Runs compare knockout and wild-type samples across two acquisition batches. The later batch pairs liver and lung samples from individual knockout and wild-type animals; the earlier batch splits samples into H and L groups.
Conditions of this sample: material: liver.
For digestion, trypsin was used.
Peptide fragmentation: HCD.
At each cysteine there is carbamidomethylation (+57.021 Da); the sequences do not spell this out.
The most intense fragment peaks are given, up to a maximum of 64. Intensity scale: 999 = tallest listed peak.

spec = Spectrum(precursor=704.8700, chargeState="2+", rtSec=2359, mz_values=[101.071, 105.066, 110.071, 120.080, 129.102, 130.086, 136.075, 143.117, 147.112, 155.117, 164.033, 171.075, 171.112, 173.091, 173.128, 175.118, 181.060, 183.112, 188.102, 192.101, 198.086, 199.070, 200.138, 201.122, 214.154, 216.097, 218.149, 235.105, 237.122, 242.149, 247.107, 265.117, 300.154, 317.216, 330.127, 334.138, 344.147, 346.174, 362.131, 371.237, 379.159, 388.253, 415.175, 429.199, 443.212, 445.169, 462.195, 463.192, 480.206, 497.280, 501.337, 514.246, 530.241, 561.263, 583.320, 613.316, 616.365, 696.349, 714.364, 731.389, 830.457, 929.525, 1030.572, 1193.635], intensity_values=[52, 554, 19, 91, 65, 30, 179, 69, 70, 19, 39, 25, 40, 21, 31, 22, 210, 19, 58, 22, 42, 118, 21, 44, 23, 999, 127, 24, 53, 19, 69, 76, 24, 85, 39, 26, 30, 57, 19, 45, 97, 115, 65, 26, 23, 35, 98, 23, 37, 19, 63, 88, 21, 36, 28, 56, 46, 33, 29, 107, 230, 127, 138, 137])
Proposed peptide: SQYTVVDDIAVAK
Estimated confidence: 99%
Monoisotopic mass: 1407.7246 Da; Mass error: +0.6 ppm; Matched intensity: 69%; Backbone bonds with an ion: 11 of 12; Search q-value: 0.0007
Peak assignments: 101.071: Q immonium | 129.102: y1-18 | 130.086: y1-17 | 136.075: Y immonium | 143.117: int AV-28 | 147.112: y1 | 171.112: int AV | 188.102: a2 | 198.086: b2-18 | 199.070: b2-17 | 200.138: y2-18 | 201.122: y2-17 | 216.097: b2 | 218.149: y2 | 237.122: int YT-28 | 242.149: int AVA | 247.107: int YT-18 | 265.117: int YT | 300.154: int DIA | 317.216: y3 | 330.127: int VDD | 362.131: b3-17 | 379.159: b3 | 388.253: y4 | 429.199: int VVDD | 443.212: int VDDI | 462.195: b4-18 | 480.206: b4 | 501.337: y5 | 561.263: b5-18 | 616.365: y6 | 696.349: p-17(2+) | 714.364: y7-17 | 731.389: y7 | 830.457: y8 | 929.525: y9 | 1030.572: y10 | 1193.635: y11